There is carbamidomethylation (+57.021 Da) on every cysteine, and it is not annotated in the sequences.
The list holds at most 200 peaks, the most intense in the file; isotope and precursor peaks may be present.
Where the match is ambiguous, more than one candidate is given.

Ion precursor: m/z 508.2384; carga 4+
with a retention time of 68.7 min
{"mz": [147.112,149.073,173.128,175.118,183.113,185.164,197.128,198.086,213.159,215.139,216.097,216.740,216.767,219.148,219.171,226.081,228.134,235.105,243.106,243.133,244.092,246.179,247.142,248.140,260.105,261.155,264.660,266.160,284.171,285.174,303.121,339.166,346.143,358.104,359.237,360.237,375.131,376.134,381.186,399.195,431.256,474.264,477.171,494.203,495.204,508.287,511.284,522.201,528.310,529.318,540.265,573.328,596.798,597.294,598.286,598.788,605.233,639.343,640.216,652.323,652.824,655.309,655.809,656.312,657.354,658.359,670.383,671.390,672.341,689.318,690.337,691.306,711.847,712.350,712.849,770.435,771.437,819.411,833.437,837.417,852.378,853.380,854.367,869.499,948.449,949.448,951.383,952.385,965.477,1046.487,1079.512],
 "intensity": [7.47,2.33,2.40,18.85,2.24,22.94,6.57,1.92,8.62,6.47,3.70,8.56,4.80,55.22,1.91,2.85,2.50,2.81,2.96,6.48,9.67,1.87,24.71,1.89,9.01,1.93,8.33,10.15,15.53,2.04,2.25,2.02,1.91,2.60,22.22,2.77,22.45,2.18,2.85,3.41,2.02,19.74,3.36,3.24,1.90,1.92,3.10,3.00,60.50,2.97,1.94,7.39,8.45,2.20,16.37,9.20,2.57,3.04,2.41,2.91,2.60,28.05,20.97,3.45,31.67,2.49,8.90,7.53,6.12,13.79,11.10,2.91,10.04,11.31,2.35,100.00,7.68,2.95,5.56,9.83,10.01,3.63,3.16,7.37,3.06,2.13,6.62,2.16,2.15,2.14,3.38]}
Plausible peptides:
1) MQDFTSQLNQFYKDHK	90%
PTMs: none
Elemental formula: C90H132N24O28S
Calculated monoisotopic mass: 2028.9364 Da
Backbone bonds with an ion: 10 of 15
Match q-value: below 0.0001
Protein match: 1,4-alpha-glucan branching enzyme GlgB (glgB, Q8DT52)
Taxon: Streptococcus mutans
Observed mass: 2028.924 Da
Assigned peaks: b3 (375.131); y2 (284.171); y2-H2O (266.160); y6 (837.417); b2 (260.105); y9²⁺ (596.798); y1 (147.112); y5-H2O (672.341); y3 (399.195); y8 (1079.512); a4 (494.203); y7-NH3 (948.449); b4 (522.201); y6-H2O (819.411); y10-NH3²⁺ (652.323); y3-H2O (381.186); b3-NH3 (358.104); y10-NH3²⁺ M+1 (652.824); b5-H2O (605.233); b3 M+1 (376.134); y7 (965.477); y7-NH3 M+1 (949.448); y2 M+1 (285.174); y8²⁺ (540.265); a4 M+1 (495.204)

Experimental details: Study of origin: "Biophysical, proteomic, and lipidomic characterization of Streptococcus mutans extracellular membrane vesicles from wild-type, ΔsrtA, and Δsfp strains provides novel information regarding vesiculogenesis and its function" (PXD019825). The sample was prepared from Streptococcus mutans serotype C. Experimental condition: material: cytoplasmic membrane; medium: Terleckyj defined medium; genotype: srtA deletion. Peptides were produced with trypsin as the protease. The mass spectrometer was Q Exactive HF.